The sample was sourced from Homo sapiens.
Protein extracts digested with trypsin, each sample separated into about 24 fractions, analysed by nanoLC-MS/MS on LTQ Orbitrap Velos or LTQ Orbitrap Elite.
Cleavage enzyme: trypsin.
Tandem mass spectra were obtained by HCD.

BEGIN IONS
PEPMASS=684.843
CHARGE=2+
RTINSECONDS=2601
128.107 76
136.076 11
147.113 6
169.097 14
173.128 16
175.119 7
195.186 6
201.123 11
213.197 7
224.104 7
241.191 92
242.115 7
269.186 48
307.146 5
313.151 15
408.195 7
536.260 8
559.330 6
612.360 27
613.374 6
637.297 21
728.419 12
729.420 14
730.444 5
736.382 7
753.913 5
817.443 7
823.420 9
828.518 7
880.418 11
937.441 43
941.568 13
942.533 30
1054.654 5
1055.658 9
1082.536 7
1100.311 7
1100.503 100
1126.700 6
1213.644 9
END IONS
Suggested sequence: (ac)-IIYGGSVTGATC(cam)K
Posterior probability: 99%
Modified residues: acetylation on the N-terminus and carbamidomethylation on C12
Bond coverage: 7 of 12
Species: Homo sapiens
Observed mass: 1367.671 Da
Ions assigned:
| m/z | ion |
|---|---|
| 1100.50 | y11+ |
| 241.19 | a2+ |
| 128.11 | a1+ |
| 269.19 | b2+ |
| 937.44 | y10+ |
| 637.30 | y6+ |
| 173.13 | int. VT-CO |
| 880.42 | y9+ |
| 201.12 | int. VT |
| 136.08 | imm Y |
| 408.20 | y3+ |
| 147.11 | y1+ |
| 307.15 | y2+ |